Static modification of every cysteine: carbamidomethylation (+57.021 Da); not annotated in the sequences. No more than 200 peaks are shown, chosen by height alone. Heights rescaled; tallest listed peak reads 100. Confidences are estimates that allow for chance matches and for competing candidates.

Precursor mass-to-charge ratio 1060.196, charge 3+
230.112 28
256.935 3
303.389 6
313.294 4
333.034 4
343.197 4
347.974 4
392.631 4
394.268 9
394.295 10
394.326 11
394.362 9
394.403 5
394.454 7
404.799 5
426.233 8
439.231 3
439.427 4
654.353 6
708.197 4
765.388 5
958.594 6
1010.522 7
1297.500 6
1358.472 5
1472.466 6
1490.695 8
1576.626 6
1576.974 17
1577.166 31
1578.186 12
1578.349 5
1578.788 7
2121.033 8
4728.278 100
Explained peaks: {"654.35": "y5", "1010.52": "y8", "2121.03": "y18", "230.11": "b2", "343.20": "b3", "765.39": "y6-NH3", "426.23": "b4-H2O"}
Best candidate: TQITVASEEVPNNLEEAETLLDQHEQLK (prob. 60%)
Neutral mass: 3177.566 Da

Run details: The biological source of the sample is Schistosoma mansoni. Sample conditions: material: esophageal fragment of adult worm; time: adult, 45 days after mouse infection. Cleaved with trypsin. Acquisition instrument: Q Exactive HF.